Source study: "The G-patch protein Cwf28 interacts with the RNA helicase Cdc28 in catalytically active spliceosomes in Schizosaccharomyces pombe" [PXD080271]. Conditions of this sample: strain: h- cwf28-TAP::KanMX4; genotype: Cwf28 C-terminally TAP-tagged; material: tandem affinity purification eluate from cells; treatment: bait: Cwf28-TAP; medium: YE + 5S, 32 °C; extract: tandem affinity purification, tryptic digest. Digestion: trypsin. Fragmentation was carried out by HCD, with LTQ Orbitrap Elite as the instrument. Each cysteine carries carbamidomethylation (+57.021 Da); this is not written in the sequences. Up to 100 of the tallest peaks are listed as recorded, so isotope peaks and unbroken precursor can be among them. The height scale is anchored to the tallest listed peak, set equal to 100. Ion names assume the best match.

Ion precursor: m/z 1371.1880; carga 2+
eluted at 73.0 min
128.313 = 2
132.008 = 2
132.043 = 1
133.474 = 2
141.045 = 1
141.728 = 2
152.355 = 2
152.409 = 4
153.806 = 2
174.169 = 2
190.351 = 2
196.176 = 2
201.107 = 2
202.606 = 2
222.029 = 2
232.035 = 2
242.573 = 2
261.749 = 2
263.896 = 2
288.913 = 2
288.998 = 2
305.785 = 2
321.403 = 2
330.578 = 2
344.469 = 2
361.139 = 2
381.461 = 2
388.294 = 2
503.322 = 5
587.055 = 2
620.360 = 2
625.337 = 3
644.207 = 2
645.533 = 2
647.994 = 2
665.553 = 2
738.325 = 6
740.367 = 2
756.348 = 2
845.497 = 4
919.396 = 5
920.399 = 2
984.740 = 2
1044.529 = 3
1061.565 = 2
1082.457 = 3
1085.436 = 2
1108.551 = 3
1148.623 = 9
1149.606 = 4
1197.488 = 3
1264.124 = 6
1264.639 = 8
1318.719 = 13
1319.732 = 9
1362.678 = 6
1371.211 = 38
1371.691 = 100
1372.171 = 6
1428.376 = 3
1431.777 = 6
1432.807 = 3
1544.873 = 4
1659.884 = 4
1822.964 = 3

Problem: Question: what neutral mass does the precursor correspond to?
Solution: 2740.361 Da, which is the difference m/z − 1.00728 multiplied by 2.

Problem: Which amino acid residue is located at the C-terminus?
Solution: It is lysine (K).

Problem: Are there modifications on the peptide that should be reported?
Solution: Modified: yes (acetylation on the N-terminus).

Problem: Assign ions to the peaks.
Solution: 388.294 y3, 503.322 y4, 845.497 y8, 1061.565 y10, 1148.623 y11, 1318.719 y13, 1431.777 y14, 1544.873 y15, 1659.884 y16, 1822.964 y17, 1108.551 y20²⁺, 1264.124 y23²⁺, 756.348 b7, 919.396 b8, 1082.457 b9, 1197.488 b10, 1044.529 y10-NH3, 738.325 b7-H2O, 1362.678 parent-NH3²⁺, 920.399 b8 M+1, 1319.732 y13 M+1

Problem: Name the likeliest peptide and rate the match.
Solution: (ac)-ATPVDTEYYDLLGISTDATAVDIKK (confidence 99%)

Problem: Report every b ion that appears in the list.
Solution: b7, b8, b9 and b10.